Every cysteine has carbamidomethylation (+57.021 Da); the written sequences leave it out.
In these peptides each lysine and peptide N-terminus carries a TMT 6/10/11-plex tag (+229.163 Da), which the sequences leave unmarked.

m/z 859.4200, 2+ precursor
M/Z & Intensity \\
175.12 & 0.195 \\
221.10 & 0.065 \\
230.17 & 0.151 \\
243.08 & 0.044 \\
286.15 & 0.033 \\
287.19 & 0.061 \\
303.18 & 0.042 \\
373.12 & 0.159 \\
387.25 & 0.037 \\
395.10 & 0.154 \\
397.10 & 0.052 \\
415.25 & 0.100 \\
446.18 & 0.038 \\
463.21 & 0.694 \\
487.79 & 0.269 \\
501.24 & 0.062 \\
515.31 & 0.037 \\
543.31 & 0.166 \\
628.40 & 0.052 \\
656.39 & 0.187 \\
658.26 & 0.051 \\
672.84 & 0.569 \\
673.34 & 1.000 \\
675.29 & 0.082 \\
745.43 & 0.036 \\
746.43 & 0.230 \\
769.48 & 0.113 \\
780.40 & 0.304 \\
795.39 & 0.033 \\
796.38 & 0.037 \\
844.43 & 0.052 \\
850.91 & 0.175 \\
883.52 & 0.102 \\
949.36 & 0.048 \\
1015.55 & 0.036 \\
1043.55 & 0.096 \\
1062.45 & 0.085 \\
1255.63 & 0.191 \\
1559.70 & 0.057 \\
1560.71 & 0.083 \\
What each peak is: [(175.12, "y1"), (230.17, "whole tag"), (286.15, "y2-NH3"), (287.19, "b1"), (303.18, "y2"), (373.12, "internal CPN[+0.9840]"), (387.25, "a2"), (415.25, "b2"), (446.18, "y3-NH3"), (463.21, "y3"), (515.31, "a3"), (543.31, "b3"), (628.40, "a4"), (656.39, "b4"), (658.26, "y5-NH3"), (675.29, "y5"), (769.48, "b5"), (850.91, "parent-NH3++"), (883.52, "b6"), (949.36, "y7"), (1015.55, "a7"), (1043.55, "b7"), (1062.45, "y8"), (1255.63, "b9")]
Best match: GQQILNCPN[+0.9840]CQR - 99%
Mods: deamidation on N9 | Monoisotopic mass: 1716.8239 Da | Intensity explained: 49% | Bond coverage: 10 of 11 | Taxon: Oceanidesulfovibrio marinus | Measured neutral mass: 1716.825 Da | Residues the ladder does not order: P8-N9

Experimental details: Derived from Oceanidesulfovibrio marinus. Proteins were digested with trypsin. Spectra were acquired by HCD fragmentation; the instrument was Q Exactive Plus.